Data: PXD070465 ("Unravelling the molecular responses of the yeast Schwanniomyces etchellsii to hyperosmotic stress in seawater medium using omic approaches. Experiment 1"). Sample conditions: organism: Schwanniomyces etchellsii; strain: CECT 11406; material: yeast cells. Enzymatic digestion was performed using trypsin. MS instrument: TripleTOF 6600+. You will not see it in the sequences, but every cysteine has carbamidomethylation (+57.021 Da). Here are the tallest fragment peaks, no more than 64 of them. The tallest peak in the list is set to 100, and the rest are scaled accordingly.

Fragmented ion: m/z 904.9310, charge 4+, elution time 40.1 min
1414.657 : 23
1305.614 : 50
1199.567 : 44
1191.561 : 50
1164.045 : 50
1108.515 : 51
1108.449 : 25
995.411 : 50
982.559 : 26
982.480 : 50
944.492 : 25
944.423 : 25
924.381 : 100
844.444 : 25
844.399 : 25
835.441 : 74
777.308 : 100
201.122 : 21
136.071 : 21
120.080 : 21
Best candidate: EIVHQVEFYCYDLGTQVKDAILAFDGDDEAR
Conf.: tentative, 60%
Other contenders: none
Peak annotations: 120.08 Imm-F; 777.31 y7; 835.44 b7; 924.38 y8; 995.41 y9; 1108.52 y10; 1305.61 b10